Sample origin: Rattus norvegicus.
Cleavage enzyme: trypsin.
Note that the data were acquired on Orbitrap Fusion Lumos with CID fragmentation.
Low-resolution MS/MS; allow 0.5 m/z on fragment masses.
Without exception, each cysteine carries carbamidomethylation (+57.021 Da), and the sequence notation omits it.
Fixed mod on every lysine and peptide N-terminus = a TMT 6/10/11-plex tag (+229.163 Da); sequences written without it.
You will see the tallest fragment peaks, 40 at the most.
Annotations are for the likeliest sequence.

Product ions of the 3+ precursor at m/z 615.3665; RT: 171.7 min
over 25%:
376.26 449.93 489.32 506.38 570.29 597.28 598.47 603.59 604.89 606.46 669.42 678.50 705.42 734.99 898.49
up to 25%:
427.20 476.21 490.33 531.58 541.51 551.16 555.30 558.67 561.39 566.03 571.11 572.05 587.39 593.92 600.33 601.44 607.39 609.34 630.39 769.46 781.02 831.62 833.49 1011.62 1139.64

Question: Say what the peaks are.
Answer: [(376.26, "y1 +K"), (489.32, "y2 +I"), (705.42, "y4 +SE"), (833.49, "y5 +Q"), (769.46, "b5"), (898.49, "b6 +E"), (449.93, "b6++"), (1011.62, "b7 +L"), (506.38, "b7++"), (1139.64, "b8 +Q"), (678.50, "b10++ +SE"), (734.99, "b11++ +I"), (600.33, "y3-H2O"), (601.44, "y3-NH3"), (561.39, "b8-H2O++"), (604.89, "b9-H2O++"), (669.42, "b10-H2O++"), (570.29, "b8++ or b3"), (609.34, "prec-H2O+++"), (490.33, "y2 iso1")]

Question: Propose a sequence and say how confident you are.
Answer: ILNAQELQSEIK
Est. probability: 99%